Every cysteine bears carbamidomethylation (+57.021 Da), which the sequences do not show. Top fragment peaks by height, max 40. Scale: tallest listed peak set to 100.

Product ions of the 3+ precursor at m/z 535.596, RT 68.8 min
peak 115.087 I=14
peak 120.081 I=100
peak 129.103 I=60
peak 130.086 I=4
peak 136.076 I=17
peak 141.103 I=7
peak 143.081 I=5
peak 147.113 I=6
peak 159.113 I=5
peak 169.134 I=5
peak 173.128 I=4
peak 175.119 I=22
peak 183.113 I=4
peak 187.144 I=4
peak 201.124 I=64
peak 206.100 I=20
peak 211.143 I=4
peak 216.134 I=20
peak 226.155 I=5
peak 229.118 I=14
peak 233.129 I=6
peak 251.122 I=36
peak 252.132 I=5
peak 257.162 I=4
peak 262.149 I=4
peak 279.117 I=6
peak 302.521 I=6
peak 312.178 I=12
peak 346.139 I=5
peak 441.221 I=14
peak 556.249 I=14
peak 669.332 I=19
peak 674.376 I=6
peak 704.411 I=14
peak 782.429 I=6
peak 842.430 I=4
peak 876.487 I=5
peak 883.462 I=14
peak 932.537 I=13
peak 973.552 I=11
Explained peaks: y1 +R at 175.12, y2 +H at 312.18, y3 +E at 441.22, y4 +D at 556.25, y5 +I at 669.33, y7 +TL at 883.46, b2 +MF at 279.12, a2 at 251.12, int(ID-CO) at 201.12, int(ID) at 229.12, imm. F at 120.08
Top hit: MFESVQTLIDEHR - 0.99
Elemental formula: C69H109N19O23S | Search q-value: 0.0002 | Protein: Peptide chain release factor 1 (prfA, A0ACD4B258)

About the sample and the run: Organism of origin: Microbacterium sp. The sample: strain: HG3. Enzymatic digestion was performed using trypsin. Spectrometer: Q Exactive HF.